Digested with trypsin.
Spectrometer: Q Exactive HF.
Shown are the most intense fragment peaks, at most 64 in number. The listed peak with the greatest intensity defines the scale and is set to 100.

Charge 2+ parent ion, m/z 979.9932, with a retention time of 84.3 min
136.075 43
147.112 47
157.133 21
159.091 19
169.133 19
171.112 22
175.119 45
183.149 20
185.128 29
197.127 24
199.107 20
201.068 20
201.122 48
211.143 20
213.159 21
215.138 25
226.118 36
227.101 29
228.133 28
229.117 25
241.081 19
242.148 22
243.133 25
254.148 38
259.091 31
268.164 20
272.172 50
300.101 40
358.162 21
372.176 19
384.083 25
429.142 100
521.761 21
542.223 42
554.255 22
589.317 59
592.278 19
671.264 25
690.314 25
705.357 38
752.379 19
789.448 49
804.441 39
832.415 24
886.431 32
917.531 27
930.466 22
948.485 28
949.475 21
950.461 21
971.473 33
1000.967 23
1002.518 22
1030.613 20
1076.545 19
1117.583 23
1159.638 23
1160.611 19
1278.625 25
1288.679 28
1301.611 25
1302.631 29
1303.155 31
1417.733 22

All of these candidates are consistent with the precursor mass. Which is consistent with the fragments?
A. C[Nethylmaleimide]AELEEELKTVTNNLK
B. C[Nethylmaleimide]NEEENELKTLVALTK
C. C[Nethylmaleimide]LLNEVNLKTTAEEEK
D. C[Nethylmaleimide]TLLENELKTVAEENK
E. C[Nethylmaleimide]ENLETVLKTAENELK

Select A (C[Nethylmaleimide]AELEEELKTVTNNLK).

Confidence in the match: very strong, 99%
Peaks accounted for: 147.11 = y1 +K, 589.32 = y5, 789.45 = y7 +TV, 917.53 = y8 +K, 1030.61 = y9 +L, 1159.64 = y10 +E, 1288.68 = y11 +E, 1417.73 = y12 +E, 300.10 = b2 +C[Nethylmaleimide]A, 429.14 = b3 +E, 542.22 = b4 +L, 671.26 = b5 +E, 201.07 = a1, 971.47 = p-NH3++, 372.18 = ELE internal